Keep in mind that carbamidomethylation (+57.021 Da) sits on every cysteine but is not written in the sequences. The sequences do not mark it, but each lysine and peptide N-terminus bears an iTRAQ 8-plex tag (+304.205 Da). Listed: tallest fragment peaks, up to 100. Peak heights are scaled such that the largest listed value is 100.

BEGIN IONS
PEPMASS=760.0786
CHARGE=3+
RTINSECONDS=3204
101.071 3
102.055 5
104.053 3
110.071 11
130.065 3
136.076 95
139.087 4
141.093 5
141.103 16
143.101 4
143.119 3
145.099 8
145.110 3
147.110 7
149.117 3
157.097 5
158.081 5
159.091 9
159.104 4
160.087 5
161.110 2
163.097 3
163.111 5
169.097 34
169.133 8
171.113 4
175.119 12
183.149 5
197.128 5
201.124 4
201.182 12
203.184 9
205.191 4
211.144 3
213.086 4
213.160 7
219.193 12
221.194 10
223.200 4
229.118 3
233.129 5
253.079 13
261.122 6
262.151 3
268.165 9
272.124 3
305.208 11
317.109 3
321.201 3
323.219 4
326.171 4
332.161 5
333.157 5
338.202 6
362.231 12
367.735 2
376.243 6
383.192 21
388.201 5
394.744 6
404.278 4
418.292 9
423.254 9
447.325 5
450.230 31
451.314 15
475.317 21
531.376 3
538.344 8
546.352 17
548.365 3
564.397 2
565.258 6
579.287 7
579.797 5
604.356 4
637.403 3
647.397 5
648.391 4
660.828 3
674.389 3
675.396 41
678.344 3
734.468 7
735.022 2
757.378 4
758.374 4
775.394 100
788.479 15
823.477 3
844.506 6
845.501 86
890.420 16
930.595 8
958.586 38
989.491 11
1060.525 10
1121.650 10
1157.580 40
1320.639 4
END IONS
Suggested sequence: GIAELGIYPAVDPLDSTSR
Estimated confidence: confident
Monoisotopic mass: 2277.2159 Da
Mass error: -0.9 ppm
Cleavages seen: 17 of 18
Protein match: ATP synthase subunit beta (C7M84_013888, A0A3R7SN35)
Neutral mass: 2277.214 Da
Peak annotations: y1 at 175.119 | y2 at 262.151 | y4 at 450.230 | y5 at 565.258 | y6 at 678.344 | y7 at 775.394 | y7 2+ at 388.201 | y8 at 890.420 | y9 at 989.491 | y10 at 1060.525 | y11 at 1157.580 | y11 2+ at 579.287 | y12 at 1320.639 | y12 2+ at 660.828 | b1 at 362.231 | b2 at 475.317 | b3 at 546.352 | b4 at 675.396 | b5 at 788.479 | b6 at 845.501 | b7 at 958.586 | b8 at 1121.650 | y7-H2O at 757.378 | y7-NH3 at 758.374 | a2 at 447.325 | a7 at 930.595 | internal PA-CO at 141.103 | internal LG-CO at 143.119 | internal PA at 169.097 | internal LG at 171.113 | internal PL-CO at 183.149 | internal LD-CO at 201.124 | internal PL at 211.144 | internal DP at 213.086 | internal LD at 229.118 | internal YP-CO at 233.129 | internal YP at 261.122 | internal PAV at 268.165 | internal DPL at 326.171 | internal YPA at 332.161 | internal PAVD at 383.192 | Imm-E at 102.055 | Imm-Y at 136.076

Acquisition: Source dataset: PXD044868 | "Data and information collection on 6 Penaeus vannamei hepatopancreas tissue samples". This sample is of Penaeus vannamei origin. Shrimp (Penaeus vannamei) were injected with dsRNA against interferon regulatory factor (PvIRF) or control EGFP dsRNA, then infected with white spot syndrome virus 12 h later. Hepatopancreas was collected 12 h after infection, pooled into three subgroups per group, and profiled by iTRAQ quantitative proteomics. The sample: material: hepatopancreas; treatment: white spot syndrome virus infection; time: 12 h post infection. Digestion: trypsin. Note that the instrument was Q Exactive HF.